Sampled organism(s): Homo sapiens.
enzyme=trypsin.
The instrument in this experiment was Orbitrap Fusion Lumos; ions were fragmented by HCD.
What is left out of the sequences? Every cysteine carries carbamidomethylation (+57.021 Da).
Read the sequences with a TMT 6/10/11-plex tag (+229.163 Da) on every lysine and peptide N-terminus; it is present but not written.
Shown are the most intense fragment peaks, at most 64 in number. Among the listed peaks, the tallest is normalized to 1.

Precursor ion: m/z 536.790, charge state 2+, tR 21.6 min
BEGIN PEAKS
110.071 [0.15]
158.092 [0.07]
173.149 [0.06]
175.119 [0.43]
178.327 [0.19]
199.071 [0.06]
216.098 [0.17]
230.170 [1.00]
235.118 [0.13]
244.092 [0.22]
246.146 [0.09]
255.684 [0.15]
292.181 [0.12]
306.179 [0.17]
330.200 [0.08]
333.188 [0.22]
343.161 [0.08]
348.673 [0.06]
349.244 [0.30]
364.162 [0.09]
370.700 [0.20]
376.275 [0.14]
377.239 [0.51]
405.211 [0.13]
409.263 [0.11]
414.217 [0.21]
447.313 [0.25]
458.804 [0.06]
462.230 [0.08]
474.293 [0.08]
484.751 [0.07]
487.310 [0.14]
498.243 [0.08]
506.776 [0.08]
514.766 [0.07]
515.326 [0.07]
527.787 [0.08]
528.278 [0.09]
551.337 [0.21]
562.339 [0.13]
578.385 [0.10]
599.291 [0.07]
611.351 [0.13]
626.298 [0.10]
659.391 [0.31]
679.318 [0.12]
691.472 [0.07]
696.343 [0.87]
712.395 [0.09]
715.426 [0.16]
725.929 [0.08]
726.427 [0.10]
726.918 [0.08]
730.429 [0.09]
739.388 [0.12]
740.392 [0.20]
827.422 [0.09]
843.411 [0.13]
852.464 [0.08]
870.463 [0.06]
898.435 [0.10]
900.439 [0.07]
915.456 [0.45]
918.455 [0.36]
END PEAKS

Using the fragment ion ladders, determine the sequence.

Precursor m/z = 536.790, charge = 2+, neutral mass = 1071.565 Da.

y ladder as read from the C-terminus, with water plus a proton (19.018) as the base:
y1 175.119: +156.101 = R
y3 333.188: +158.069 = maybe A + S, or G + T; order not shown
y4 462.230: +129.042 = E
y5 599.291: +137.061 = H
y6 696.343: +97.052 = P
Spacing between the final y ion and MH+: 376.23 = F with the terminal +229.16

With a proton (1.007) as the starting point, the b ladder from the N-terminus reads:
b1 377.239: +376.232 = F with the terminal +229.16
b2 474.293: +97.054 = P
b3 611.351: +137.058 = H
b4 740.392: +129.041 = E
b5 827.422: +87.030 = S
Subtract the last b ion from the whole peptide (MH+, less water): 227.14 = maybe A + R, or L/I + N, or Q + V; order not shown

Between the cleavages of b 827.422 and y 175.119, by the precursor mass: 71.04 = A

The spectrum matches FPHESAR, whose calculated mass is 1071.566 Da.

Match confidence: very high, 99%
Fragment annotation:
110.071	imm(H)
158.092	y1-NH3+
175.119	y1+
230.170	tag ion
333.188	y3+
348.673	y6++
349.244	a1+
364.162	internal-PHE
370.700	b4++
377.239	b1+
405.211	b5-H2O++
414.217	b5++
462.230	y4+
474.293	b2+
527.787	p-H2O++
528.278	p-NH3++
599.291	y5+
611.351	b3+
679.318	y6-NH3+
696.343	y6+
712.395	a4+
740.392	b4+
827.422	b5+